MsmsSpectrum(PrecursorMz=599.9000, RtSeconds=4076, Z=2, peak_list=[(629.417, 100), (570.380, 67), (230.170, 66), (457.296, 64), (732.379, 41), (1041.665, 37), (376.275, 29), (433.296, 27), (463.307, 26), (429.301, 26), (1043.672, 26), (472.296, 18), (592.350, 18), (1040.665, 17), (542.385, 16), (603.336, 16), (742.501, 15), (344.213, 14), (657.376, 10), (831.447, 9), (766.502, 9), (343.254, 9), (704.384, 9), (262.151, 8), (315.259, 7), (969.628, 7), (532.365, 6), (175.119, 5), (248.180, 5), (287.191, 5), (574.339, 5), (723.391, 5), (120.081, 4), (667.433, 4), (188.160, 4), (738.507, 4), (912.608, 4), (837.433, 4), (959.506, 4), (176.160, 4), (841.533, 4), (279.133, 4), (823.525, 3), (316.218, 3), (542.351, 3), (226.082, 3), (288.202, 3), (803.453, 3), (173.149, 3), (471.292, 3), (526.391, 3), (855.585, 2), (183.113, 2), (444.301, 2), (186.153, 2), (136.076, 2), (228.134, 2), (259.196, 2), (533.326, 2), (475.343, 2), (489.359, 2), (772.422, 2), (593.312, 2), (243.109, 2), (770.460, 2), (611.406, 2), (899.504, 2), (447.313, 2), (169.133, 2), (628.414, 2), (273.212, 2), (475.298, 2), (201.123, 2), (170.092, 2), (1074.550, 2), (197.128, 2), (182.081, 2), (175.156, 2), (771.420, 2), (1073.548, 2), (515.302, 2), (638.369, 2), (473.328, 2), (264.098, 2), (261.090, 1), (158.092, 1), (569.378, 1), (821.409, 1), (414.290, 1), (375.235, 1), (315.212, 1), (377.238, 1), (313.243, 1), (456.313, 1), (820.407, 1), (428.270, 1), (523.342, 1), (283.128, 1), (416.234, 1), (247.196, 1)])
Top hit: (+229.16)-GGLLPVGK(+229.16) (confidence 99%)
PTMs: a TMT 6/10/11-plex tag on the N-terminus and a TMT 6/10/11-plex tag on K8 | Formula: C50[13C]8H101N11[15N]2O13 | Theoretical neutral mass: 1197.7851 Da | Error: +0.3 ppm | Intensity explained: 54% | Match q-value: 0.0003 | Neutral mass: 1197.785 Da
Peaks accounted for: 169.133 internal-PV-CO | 197.128 internal-PV | 230.170 cleaved tag | 259.196 a_1 | 287.191 b_1 | 315.212 y_4²⁺ | 316.218 a_2 | 344.213 b_2 | 376.275 y_1 | 429.301 a_3 | 433.296 y_2 | 457.296 b_3 | 532.365 y_3 | 542.385 a_4 | 570.380 b_4 | 611.406 y_4-H2O | 629.417 y_4 | 667.433 b_5 | 738.507 a_6 | 742.501 y_5 | 766.502 b_6 | 823.525 b_7 | 855.585 y_6 | 912.608 y_7
Probably co-isolated: (+229.16)-IEMEVQNMESK(+229.16)/3 at m/z 599.32, with 463.307 y_2 | 472.296 b_2 | 592.350 y_3 | 603.336 b_3 | 723.391 y_4 | 732.379 b_4 | 831.447 b_5 | 837.433 y_5 | 959.506 b_6 | 1073.548 b_7

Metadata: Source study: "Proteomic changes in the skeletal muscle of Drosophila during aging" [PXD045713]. Derived from Drosophila melanogaster. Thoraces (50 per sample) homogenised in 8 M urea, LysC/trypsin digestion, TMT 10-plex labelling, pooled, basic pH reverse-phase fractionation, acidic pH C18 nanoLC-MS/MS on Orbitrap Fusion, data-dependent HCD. Sample conditions: run type: fraction series; strain: w1118; material: thorax (skeletal muscle), male; mixed conditions: age 1 week and 8 weeks; fraction: 10. Protease used: trypsin. Instrument used: Orbitrap Fusion. Fragmentation used: HCD.